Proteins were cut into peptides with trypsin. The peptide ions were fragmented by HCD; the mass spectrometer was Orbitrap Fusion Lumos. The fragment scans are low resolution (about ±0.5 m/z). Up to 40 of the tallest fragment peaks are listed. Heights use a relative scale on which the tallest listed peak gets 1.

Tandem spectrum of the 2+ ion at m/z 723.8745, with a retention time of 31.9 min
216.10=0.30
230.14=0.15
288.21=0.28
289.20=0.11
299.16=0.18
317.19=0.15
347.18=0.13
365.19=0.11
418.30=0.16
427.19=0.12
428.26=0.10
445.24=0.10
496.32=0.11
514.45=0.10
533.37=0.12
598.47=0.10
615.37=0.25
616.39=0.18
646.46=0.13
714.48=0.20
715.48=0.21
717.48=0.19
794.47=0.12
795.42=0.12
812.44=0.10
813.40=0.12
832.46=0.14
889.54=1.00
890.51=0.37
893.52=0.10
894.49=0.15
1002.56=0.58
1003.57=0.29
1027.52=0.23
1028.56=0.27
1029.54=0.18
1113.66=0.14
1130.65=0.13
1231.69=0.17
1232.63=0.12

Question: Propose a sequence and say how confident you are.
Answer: TNTQLGDALDATVK
Match confidence: 0.99

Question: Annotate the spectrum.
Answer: 216.10 b2; 299.16 b3-H2O; 317.19 b3; 347.18 y3; 418.30 y4; 427.19 b4-H2O; 445.24 b4; 533.37 y5; 598.47 b6-NH3; 615.37 b6; 646.46 y6; 717.48 y7; 832.46 y8; 889.54 y9; 890.51 y9 iso1; 1002.56 y10; 1003.57 y10 iso1; 1029.54 b10; 1113.66 y11-NH3; 1130.65 y11; 1231.69 y12; 1232.63 y12 iso1